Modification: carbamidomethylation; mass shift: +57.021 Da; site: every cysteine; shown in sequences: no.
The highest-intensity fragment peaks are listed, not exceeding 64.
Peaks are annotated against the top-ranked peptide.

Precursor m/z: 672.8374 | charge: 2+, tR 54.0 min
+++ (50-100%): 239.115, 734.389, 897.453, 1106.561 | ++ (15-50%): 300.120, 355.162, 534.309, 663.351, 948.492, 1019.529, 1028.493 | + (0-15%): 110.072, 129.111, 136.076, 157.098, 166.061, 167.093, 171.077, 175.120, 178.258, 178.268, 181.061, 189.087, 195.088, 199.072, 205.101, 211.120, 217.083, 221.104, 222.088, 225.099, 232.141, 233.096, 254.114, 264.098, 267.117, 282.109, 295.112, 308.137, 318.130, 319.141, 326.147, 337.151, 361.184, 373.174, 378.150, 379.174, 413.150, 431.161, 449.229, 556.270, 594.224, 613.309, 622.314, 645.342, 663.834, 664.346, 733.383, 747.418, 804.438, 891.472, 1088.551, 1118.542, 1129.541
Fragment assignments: 110.072 is immonium H, 175.120 is y(1), 211.120 is a(2), 221.104 is b(2)-18, 239.115 is b(2), 308.137 is b(3)-18, 326.147 is b(3), 379.174 is b(4)-18, 613.309 is y(12)-18^2+, 622.314 is y(12)^2+, 663.834 is precursor-18^2+, 747.418 is y(6), 804.438 is y(7), 891.472 is y(8), 948.492 is y(9), 1019.529 is y(10), 1088.551 is y(11)-18, 1106.561 is y(11)
Best match: THSAGSGPFTLNR (high)
Modified residues: none
Precursor error: +1.5 ppm
Intensity explained: 32%
Backbone bonds with an ion: 8 of 12
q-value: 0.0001
Protein: Dipeptide ABC transporter, substrate-binding protein (dppAch2, Q2K8J2)
Stretches of unproven order: P8-N12

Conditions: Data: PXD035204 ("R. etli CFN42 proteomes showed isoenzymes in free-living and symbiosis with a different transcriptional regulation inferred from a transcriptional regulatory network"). Organism: Rhizobium etli CFN 42. Experimental condition: strain: CFN42; material: free-living cells; setting: free-living culture; time: 6 h growth; medium: minimal medium with ammonium chloride and succinate. The proteins had been digested by trypsin. The fragmentation method was HCD, and the measurements were made on LTQ.